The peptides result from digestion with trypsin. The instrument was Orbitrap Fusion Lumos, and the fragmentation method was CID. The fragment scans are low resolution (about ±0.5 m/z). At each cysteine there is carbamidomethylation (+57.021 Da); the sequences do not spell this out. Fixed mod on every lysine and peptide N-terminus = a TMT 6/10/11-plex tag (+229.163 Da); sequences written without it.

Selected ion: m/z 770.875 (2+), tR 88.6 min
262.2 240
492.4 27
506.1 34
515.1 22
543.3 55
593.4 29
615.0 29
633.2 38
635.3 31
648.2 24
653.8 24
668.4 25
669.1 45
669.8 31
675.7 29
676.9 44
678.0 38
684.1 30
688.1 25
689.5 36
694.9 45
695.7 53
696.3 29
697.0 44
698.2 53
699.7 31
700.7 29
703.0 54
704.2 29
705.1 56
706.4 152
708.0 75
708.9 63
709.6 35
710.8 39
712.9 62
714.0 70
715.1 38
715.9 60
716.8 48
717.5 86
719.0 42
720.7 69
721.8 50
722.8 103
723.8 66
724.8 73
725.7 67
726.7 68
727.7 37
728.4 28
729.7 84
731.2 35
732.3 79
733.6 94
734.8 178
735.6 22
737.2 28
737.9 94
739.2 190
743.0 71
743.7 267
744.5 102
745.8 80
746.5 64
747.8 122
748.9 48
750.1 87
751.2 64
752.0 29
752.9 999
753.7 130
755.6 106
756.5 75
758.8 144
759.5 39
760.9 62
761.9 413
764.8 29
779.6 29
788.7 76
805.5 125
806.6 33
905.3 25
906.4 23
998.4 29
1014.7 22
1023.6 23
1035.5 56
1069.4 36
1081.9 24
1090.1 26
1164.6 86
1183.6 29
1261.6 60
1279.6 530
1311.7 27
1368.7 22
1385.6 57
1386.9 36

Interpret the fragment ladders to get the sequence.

The precursor's neutral mass is 1539.735 Da, given m/z 770.875 and charge 2+.

Reading the y ions from the C-terminus, with water plus a proton (19.018) as the start:
y2 262.2: +243.2 = maybe D + Q, or E + N, or G + W, or R + S; order not shown
y? 635.3: +373.1 = an open gap
y? 998.4: +363.1 = an open gap
y? 1069.4: +71.0 = A
y? 1183.6: +114.2 = N
Taking the last y ion from MH+ leaves 357.1 = maybe Q, or A + G, after taking off the terminal +229.16; order not shown

Reading from the N-terminal end, the b series starts at a proton (1.007):
b? 543.3: +542.3 = an open gap
b? 706.4: +163.1 = Y
b? 805.5: +99.1 = V
b? 1035.5: +230.0 = maybe D + D, or E + T, or M + V; order not shown
b? 1164.6: +129.1 = E
b? 1279.6: +115.0 = D
The whole peptide (MH+ - H2O) lies 243.1 above the last b ion, matching maybe D + Q, or E + N, or G + W, or R + S; order not shown

The complement of y 635.3 lies 101.0 from b 805.5: T
The complement of y 635.3 lies 129.0 from b 1035.5: E

Result: [357.1 Da]NAYVTEED[243.2 Da], incomplete where a mass is shown.

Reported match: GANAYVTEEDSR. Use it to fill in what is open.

- [+229.1629]-GA: calculated 357.222, observed 357.1
- SR: calculated 243.133, observed 243.2
Calculated mass 1539.737 Da; observed 1539.735 Da.

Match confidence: 99%
Matched peaks:
m/z 1279.6: b(10)
m/z 761.9: precursor-H2O²⁺
m/z 262.2: y(2)
m/z 706.4: b(5)
m/z 805.5: b(6)
m/z 1164.6: b(9)
m/z 1261.6: b(10)-H2O
m/z 1035.5: b(8)
m/z 543.3: b(4)
m/z 1069.4: y(9)
m/z 806.6: b(6) M+1
m/z 635.3: y(5)
m/z 1183.6: y(10)
m/z 998.4: y(8)